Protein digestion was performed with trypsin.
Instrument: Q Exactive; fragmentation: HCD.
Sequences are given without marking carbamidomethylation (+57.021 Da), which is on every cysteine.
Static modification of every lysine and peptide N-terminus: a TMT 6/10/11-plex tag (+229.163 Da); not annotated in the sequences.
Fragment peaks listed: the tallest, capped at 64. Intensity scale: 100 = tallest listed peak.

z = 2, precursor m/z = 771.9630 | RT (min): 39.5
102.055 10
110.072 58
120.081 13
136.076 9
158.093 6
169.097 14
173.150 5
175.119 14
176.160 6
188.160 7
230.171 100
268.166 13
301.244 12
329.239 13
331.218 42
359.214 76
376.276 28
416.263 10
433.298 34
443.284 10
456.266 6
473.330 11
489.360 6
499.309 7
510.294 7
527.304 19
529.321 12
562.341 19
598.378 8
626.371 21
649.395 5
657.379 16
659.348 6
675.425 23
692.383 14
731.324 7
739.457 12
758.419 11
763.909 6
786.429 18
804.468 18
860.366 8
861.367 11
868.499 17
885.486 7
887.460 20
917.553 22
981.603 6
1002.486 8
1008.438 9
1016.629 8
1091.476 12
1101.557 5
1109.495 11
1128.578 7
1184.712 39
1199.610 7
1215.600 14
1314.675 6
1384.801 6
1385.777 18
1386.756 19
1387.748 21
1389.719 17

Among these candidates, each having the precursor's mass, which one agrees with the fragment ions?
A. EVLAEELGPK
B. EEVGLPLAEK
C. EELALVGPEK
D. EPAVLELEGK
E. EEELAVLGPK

D fits best. b and y ions matched: 4 for A, 3 for B, 3 for C, 14 for D and 4 for E.

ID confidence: secure
Matched peaks: imm(E) = 102.055, cleaved tag = 230.171, int PAV = 268.166, a1 = 331.218, b1 = 359.214, y1 = 376.276, y2 = 433.298, b2 = 456.266, a3 = 499.309, int PAVLE = 510.294, b3 = 527.304, y3 = 562.341, a4 = 598.378, b4 = 626.371, y4 = 675.425, b5 = 739.457, y5 = 804.468, b6 = 868.499, y6 = 917.553, y7 = 1016.629, y9 = 1184.712
Apparently also in the isolation window: VNVDEVGGEALGR (2+), giving y1 = 175.119, y4 = 416.263, b2 = 443.284, b4 = 657.379, y7 = 659.348, y8 = 758.419, b6 = 885.486, y9 = 887.460, y10 = 1002.486, y11 = 1101.557, b9 = 1128.578, b10 = 1199.610, y12 = 1215.600